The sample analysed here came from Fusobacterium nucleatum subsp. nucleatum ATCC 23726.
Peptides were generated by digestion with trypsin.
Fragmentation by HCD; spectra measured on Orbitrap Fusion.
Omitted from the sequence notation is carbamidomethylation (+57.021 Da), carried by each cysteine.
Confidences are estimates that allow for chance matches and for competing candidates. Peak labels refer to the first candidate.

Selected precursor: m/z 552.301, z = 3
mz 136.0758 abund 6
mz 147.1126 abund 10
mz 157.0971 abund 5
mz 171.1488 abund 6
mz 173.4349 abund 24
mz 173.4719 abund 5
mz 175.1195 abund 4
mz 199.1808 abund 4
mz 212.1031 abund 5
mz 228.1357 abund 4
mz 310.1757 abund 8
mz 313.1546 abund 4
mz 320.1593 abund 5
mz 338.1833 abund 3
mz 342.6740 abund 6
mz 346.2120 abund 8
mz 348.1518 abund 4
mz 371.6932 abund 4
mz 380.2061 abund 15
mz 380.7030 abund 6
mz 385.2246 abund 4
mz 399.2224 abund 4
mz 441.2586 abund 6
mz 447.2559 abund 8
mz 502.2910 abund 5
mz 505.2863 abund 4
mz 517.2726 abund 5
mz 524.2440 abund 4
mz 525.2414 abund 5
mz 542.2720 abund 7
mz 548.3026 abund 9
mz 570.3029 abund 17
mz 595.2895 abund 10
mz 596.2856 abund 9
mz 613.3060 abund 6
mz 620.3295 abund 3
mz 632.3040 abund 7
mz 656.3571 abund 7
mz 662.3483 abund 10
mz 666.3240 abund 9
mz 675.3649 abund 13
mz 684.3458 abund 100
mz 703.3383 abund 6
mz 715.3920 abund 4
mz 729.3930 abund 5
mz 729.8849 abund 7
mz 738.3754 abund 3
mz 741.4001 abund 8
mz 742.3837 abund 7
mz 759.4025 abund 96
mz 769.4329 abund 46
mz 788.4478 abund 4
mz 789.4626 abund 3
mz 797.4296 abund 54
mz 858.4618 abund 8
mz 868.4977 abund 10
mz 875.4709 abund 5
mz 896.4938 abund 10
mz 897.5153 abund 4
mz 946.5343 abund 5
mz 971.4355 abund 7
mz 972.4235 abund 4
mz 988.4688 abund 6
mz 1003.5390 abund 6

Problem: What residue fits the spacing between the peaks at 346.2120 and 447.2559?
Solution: A gap of 101.0439 fits threonine (T), residue mass 101.0477.

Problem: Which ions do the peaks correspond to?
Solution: 147.1126 = y1, 212.1031 = internal PN, 228.1357 = internal NI, 313.1546 = internal PNT, 342.6740 = b7++, 346.2120 = y4, 371.6932 = y8-NH3++, 380.2061 = y8++, 399.2224 = b8++, 441.2586 = b5, 447.2559 = y5, 548.3026 = y6, 570.3029 = b6, 662.3483 = y7, 666.3240 = b7-H2O, 684.3458 = b7, 741.4001 = y8-H2O, 742.3837 = y8-NH3, 759.4025 = y8, 769.4329 = a8, 797.4296 = b8, 858.4618 = y9, 868.4977 = a9, 896.4938 = b9

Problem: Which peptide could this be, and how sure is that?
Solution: ARAAAENIVPNTTGAAK, very high, 99%